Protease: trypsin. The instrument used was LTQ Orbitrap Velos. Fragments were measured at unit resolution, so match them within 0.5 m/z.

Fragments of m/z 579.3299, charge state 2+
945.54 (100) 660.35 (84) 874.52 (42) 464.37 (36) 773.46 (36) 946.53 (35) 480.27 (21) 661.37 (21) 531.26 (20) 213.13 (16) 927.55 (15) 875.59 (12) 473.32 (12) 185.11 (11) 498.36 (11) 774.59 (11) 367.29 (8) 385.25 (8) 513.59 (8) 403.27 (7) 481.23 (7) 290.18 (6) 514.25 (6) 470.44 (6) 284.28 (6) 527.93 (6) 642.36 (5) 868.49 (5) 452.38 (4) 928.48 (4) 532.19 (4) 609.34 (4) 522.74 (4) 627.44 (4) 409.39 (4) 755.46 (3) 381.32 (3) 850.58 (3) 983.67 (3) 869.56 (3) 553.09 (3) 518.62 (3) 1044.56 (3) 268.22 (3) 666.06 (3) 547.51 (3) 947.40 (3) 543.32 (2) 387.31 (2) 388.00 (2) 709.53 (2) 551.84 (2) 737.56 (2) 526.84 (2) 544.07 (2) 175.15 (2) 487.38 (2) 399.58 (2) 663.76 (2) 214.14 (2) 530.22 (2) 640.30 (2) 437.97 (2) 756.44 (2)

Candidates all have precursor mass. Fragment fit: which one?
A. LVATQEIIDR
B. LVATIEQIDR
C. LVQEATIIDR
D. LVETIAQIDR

Answer: B, LVATIEQIDR. The matched b and y ions number 19 for A, 21 for B, 14 for C and 13 for D.

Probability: 0.99
Fragment annotation:
* 175.15 = y1
* 290.18 = y2
* 403.27 = y3
* 531.26 = y4
* 660.35 = y5
* 773.46 = y6
* 387.31 = y6++
* 874.52 = y7
* 945.54 = y8
* 473.32 = y8++
* 1044.56 = y9
* 213.13 = b2
* 284.28 = b3
* 385.25 = b4
* 498.36 = b5
* 627.44 = b6
* 868.49 = b8
* 983.67 = b9
* 514.25 = y4-NH3
* 642.36 = y5-H2O
* 927.55 = y8-H2O
* 464.37 = y8-H2O++
* 367.29 = b4-H2O
* 480.27 = b5-H2O
* 609.34 = b6-H2O
* 737.56 = b7-H2O
* 850.58 = b8-H2O
* 185.11 = a2
* 481.23 = b5-H2O isotope
* 532.19 = y4 isotope
* 661.37 = y5 isotope
* 774.59 = y6 isotope
* 869.56 = b8 isotope
* 875.59 = y7 isotope
* 946.53 = y8 isotope